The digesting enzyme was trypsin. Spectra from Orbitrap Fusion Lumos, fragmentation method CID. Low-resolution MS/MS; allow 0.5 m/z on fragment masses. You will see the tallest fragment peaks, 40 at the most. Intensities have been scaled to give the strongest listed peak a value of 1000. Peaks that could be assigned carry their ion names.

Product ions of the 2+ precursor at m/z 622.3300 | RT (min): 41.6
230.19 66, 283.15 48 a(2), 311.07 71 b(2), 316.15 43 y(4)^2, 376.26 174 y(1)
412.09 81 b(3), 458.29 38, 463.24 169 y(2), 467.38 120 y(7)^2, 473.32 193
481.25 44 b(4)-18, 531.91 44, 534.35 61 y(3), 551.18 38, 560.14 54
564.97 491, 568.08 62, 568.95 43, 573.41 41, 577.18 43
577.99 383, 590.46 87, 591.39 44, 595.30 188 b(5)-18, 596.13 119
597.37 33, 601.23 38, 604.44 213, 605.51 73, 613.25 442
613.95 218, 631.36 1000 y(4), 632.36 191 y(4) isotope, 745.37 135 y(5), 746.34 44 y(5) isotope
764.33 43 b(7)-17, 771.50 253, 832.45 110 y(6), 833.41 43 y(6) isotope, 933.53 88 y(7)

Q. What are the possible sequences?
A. YFTSNPASK[TMT6plex] (confidence 99%)

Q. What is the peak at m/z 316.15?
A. Ion y(4)^2 is the peak at m/z 316.15: the last 4 residues (PASK), charge 2+.

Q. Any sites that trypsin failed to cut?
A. None present.

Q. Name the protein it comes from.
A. Presenilin-associated rhomboid-like protein, mitochondrial (PARL, Q9H300), residues 195 to 203.